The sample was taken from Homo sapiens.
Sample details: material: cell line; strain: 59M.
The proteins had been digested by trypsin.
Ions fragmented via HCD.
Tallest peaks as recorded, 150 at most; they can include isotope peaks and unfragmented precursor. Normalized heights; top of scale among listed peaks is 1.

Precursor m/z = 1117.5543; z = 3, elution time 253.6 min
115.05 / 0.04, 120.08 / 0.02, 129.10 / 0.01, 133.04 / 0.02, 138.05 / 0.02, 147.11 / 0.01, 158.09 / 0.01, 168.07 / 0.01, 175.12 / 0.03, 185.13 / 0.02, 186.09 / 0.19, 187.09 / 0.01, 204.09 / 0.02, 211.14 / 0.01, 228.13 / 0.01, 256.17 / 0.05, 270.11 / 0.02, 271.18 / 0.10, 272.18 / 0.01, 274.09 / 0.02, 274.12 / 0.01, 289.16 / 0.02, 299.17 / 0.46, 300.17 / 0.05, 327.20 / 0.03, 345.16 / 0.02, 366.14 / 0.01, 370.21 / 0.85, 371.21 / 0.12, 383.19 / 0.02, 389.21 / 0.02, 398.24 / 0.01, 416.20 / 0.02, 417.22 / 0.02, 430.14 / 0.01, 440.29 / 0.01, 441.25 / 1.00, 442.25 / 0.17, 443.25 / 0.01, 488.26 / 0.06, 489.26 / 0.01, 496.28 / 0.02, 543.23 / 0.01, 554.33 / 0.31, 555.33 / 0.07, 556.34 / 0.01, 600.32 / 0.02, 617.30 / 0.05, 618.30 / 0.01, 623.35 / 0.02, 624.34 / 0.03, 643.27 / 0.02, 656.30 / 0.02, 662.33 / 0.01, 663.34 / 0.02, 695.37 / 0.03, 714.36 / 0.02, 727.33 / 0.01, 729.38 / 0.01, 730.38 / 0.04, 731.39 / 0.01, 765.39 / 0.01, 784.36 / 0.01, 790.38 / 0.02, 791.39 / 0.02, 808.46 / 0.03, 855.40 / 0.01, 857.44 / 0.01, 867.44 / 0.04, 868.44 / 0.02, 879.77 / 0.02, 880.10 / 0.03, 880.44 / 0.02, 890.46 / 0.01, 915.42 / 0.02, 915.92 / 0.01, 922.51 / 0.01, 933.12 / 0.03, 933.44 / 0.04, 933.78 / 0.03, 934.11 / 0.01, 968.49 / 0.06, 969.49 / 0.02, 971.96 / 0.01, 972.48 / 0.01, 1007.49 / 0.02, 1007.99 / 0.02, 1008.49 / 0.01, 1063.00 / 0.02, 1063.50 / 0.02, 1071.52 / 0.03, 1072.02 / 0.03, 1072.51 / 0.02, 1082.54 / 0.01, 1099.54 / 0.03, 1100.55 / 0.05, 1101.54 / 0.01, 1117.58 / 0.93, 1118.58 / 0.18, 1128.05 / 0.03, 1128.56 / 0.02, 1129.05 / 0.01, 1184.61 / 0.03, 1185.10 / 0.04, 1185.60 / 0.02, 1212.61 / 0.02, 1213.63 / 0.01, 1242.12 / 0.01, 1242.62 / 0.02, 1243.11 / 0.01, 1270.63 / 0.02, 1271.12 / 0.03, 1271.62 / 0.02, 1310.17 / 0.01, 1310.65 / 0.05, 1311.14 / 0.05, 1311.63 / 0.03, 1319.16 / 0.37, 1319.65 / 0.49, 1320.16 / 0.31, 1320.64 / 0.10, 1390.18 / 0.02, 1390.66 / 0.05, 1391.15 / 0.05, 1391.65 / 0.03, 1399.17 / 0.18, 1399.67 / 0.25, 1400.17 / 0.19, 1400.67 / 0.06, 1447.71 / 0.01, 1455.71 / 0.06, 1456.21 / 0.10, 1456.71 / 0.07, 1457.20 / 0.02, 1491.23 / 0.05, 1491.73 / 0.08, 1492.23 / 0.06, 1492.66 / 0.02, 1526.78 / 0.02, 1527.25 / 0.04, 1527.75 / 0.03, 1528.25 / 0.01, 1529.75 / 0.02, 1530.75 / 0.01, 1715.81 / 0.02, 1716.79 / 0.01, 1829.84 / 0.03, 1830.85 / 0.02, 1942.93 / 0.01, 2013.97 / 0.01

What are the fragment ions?
175.12 y1 +R, 289.16 y2 +N, 417.22 y3 +Q, 488.26 y4 +A, 617.30 y5 +E, 730.38 y6 +L, 867.44 y7 +H, 968.49 y8 +T, 1099.54 y9 +M, 1212.61 y10 +L, 1529.75 y13 +STE, 1715.81 y15 +GE, 1829.84 y16 +N, 915.42 y16^2+, 1942.93 y17 +I, 971.96 y17^2+, 2013.97 y18 +A, 1007.49 y18^2+, 1071.52 y19^2+ +Q, 1128.05 y20^2+ +I, 1184.61 y21^2+ +L, 1242.12 y22^2+ +D, 1270.63 y23^2+ +G, 1319.16 y24^2+ +P, 1399.17 y25^2+ +C[+57.0215], 1455.71 y26^2+ +L, 1491.23 y27^2+ +A, 115.05 b1 +[+43.0058]-A, 186.09 b2 +A, 299.17 b3 +L, 370.21 b4 +A, 441.25 b5 +A, 554.33 b6 +L, 714.36 b7 +C[+57.0215], 662.33 y11-H2O^2+, 1063.00 y19-NH3^2+, 1310.65 y24-NH3^2+, 1390.66 y25-NH3^2+, 158.09 a2, 271.18 a3, 185.13 internal AL, 228.13 internal IN, 256.17 internal ALA, 270.11 internal PGD, 274.12 internal LC[+57.0215], 327.20 internal ALAA, 345.16 internal ALC[+57.0215], 383.19 internal PGDL, 416.20 internal AALC[+57.0215], 430.14 internal C[+57.0215]PGD, 496.28 internal PGDLI, 624.34 internal PGDLIQ, 133.04 imm. C(cam), 187.09 b2 iso1, 272.18 a3 iso1, 300.17 b3 iso1, 371.21 b4 iso1, 442.25 b5 iso1, 443.25 b5 iso2, 489.26 y4 iso1, 555.33 b6 iso1, 556.34 b6 iso2, 618.30 y5 iso1, 731.39 y6 iso1, 868.44 y7 iso1, 915.92 y16^2+ iso1, 969.49 y8 iso1, 1007.99 y18^2+ iso1, 1008.49 y18^2+ iso2, 1063.50 y19-NH3^2+ iso1, 1072.02 y19^2+ iso1, 1072.51 y19^2+ iso2, 1128.56 y20^2+ iso1, 1129.05 y20^2+ iso2, 1185.10 y21^2+ iso1, 1185.60 y21^2+ iso2, 1242.62 y22^2+ iso1, 1243.11 y22^2+ iso2, 1271.12 y23^2+ iso1, 1271.62 y23^2+ iso2, 1311.14 y24-NH3^2+ iso1, 1311.63 y24-NH3^2+ iso2, 1319.65 y24^2+ iso1, 1320.16 y24^2+ iso2, 1391.15 y25-NH3^2+ iso1, 1391.65 y25-NH3^2+ iso2, 1399.67 y25^2+ iso1, 1400.17 y25^2+ iso2, 1400.67 y25^2+ iso3, 1456.21 y26^2+ iso1, 1456.71 y26^2+ iso2, 1457.20 y26^2+ iso3, 1491.73 y27^2+ iso1, 1492.23 y27^2+ iso2, 1530.75 y13 iso1, 1830.85 y16 iso1

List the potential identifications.
[+43.0058]-AALAALC[+57.0215]PGDLIQAINGESTELMTHLEAQNR
Match confidence: 99%

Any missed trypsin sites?
No missed cleavages.

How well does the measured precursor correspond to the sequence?
Theoretical m/z = 1117.5538, thus error = +0.5 ppm.

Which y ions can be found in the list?
y1, y2, y3, y4, y5, y6, y7, y8, y9, y10, y13, y15, y16, y17, y18, y19, y20, y21, y22, y23, y24, y25, y26 and y27.